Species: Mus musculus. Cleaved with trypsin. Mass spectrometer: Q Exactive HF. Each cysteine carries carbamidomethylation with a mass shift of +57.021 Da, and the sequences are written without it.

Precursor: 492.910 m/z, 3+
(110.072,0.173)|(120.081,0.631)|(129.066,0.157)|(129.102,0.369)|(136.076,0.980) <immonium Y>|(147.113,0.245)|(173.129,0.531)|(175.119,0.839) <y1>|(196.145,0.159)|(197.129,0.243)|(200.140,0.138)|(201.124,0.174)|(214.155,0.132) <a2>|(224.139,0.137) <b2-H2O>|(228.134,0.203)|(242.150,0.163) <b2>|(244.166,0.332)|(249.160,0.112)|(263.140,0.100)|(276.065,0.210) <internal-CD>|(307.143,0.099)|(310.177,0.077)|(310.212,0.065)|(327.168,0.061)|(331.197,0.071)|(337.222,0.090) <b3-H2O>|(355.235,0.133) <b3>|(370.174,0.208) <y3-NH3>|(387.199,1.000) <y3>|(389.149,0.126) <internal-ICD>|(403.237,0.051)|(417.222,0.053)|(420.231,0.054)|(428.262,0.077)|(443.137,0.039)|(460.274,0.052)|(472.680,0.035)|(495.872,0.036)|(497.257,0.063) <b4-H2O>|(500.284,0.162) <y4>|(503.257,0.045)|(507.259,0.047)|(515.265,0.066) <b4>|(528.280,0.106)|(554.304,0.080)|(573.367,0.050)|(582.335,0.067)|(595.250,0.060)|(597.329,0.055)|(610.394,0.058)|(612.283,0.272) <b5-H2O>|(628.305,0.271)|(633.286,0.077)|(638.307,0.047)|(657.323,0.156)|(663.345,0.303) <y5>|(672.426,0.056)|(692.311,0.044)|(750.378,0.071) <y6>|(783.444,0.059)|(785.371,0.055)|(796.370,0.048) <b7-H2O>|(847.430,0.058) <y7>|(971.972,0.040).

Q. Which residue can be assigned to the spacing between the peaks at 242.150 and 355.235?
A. The gap amounts to 113.085; the matching residue is leucine or isoleucine (L/I) at residue mass 113.084.

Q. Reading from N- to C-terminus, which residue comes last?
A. That is arginine (R).

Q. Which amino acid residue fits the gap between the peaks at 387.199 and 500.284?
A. With a residue mass of 113.084, leucine or isoleucine (L/I) matches the gap of 113.085.

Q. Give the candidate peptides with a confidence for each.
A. QLICDPSYIPDR
Chance of being right: 0.99
Competing matches: none